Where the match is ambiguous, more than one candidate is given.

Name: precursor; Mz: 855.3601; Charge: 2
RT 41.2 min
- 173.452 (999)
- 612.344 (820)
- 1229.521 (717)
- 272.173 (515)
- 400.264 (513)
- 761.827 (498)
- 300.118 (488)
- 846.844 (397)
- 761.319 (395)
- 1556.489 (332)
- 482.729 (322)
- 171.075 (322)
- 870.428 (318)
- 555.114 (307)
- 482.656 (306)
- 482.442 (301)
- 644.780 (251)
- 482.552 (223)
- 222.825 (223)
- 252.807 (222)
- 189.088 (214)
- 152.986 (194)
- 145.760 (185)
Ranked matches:
1. STEYDDEEEPDKPR | high
Molecular formula: C70H104N18O32
Backbone bonds with an ion: 6 of 13
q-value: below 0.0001
Protein match: Cell division protein SepF (sepF, A0ABV1D8I9)
Protein's organism: Enterocloster hominis
Order not shown by the fragments: S1-T2, E3-Y4, D5-E7, P10-D11, P13-R14
Peaks accounted for:
- 173.452 (999) [n/a]
- 612.344 (820) [y5]
- 1229.521 (717) [y10]
- 272.173 (515) [y2]
- 400.264 (513) [y3]
- 761.827 (498) [y12++ iso1]
- 300.118 (488) [b3-H2O]
- 846.844 (397) [precursor-NH3++]
- 761.319 (395) [y12++]
- 1556.489 (332) [n/a]
- 482.729 (322) [n/a]
- 171.075 (322) [b2-H2O]
- 870.428 (318) [y7]
- 555.114 (307) [n/a]
- 482.656 (306) [n/a]
- 482.442 (301) [n/a]
- 644.780 (251) [n/a]
- 482.552 (223) [n/a]
- 222.825 (223) [n/a]
- 252.807 (222) [n/a]
- 189.088 (214) [b2]
- 152.986 (194) [n/a]
- 145.760 (185) [n/a]

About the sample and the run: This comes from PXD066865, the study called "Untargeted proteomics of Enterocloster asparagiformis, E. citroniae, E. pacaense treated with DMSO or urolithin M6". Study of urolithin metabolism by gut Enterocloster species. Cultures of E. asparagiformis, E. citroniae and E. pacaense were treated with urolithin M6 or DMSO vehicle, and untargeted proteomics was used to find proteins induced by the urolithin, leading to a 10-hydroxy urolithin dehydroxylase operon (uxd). The sample: material: cell lysate; treatment: vehicle (DMSO); time: 4 h. Proteolysis: trypsin. Spectrometer: Orbitrap Fusion.